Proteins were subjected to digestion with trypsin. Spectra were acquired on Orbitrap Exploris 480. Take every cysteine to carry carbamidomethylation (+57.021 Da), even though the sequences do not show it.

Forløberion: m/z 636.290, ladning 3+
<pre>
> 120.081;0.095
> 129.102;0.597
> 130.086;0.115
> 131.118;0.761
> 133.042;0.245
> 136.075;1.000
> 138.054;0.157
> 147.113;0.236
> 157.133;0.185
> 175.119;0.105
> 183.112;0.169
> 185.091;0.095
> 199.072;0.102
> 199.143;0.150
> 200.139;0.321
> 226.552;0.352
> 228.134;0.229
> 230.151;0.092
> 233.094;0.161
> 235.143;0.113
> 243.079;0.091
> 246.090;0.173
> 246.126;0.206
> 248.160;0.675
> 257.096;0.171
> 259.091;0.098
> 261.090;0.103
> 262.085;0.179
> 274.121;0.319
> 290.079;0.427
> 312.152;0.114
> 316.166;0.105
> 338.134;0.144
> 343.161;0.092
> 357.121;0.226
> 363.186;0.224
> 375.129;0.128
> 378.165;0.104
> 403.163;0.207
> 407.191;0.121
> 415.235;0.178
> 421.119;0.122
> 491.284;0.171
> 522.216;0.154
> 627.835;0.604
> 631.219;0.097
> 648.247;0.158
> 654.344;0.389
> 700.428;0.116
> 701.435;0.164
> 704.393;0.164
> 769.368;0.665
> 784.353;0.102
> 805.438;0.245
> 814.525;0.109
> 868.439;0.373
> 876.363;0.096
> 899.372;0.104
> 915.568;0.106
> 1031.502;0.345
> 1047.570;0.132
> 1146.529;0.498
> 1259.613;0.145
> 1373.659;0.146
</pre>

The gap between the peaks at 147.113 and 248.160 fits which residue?
Delta = 101.047; match: threonine (T) (residue mass 101.048).

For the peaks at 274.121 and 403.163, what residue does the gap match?
Difference 129.042, in line with glutamate (E) (residue mass 129.043).

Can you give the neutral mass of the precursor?
1905.848 Da, obtained as 3 × (m/z − 1.00728).

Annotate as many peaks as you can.
129.102 y1-H2O, 130.086 y1-NH3, 133.042 Imm-C(cam), 136.075 Imm-Y, 147.113 y1, 200.139 internal NL-CO, 228.134 internal NL, 230.151 y2-H2O, 233.094 internal EM-CO, 243.079 internal EM-H2O, 246.090 internal MN, 246.126 a2, 248.160 y2, 261.090 internal EM, 262.085 internal CE-CO, 274.121 b2, 290.079 internal CE, 343.161 internal NLD, 357.121 internal EMN-H2O, 363.186 y3, 375.129 internal EMN, 378.165 internal DYV, 403.163 b3, 407.191 internal DYK, 421.119 internal CEM, 491.284 y4, 522.216 internal DYKD, 631.219 b5-NH3, 648.247 b5, 654.344 y5, 769.368 y6, 868.439 y7, 876.363 b7, 1031.502 y8, 1146.529 y9, 1259.613 y10, 1373.659 y11

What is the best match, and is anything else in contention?
1. LCEMNLDYVDYKDTK (98%)

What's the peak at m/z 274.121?
What appears at m/z 274.121 is b2, namely the first 2 residues (LC), charge 1+.

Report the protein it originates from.
Small ribosomal subunit protein bS18 (rpsR, H9UA38), residues 16 to 30.